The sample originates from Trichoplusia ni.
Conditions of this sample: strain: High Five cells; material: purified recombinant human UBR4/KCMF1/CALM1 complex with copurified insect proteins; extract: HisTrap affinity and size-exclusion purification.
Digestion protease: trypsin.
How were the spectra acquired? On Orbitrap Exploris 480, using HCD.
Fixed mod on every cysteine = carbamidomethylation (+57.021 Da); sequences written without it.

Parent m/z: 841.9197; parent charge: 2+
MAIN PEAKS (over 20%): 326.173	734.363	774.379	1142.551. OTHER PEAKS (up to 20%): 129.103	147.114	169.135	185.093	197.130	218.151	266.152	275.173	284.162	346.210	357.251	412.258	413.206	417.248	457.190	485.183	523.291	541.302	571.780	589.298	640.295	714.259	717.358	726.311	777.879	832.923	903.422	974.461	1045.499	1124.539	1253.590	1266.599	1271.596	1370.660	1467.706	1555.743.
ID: KSPVEPAAEGGAGDAAGAK (confidence 99%)
Elemental formula: C70H115N21O27
Mass error: -1.4 ppm
Cleavages seen: 16 of 18
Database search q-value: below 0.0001
Source protein: Cleavage and polyadenylation specificity factor subunit 6 (LOC113500207, A0A7E5W943)
Residues: 691-709
Protein's organism: Trichoplusia ni
Order not shown by the fragments: G11-A12, G13-D14
Ion assignments:
1142.55	y14
326.17	PVE internal
774.38	y10
734.36	y17^2+
129.10	y1-18
169.14	PV-28 internal
1271.60	y15
541.30	b5
197.13	PV internal
903.42	y11
413.21	SPVE internal
974.46	y12
571.78	y14^2+
417.25	y5
275.17	y3
1253.59	y15-18
346.21	y4
1045.50	y13
147.11	y1
1467.71	y17
284.16	SPV internal
777.88	y18^2+
717.36	y9
589.30	y7
832.92	p-18^2+
1266.60	b14
1124.54	y14-18
1370.66	y16
266.15	SPV-18 internal
523.29	b5-18
412.26	b4
185.09	SP internal
218.15	y2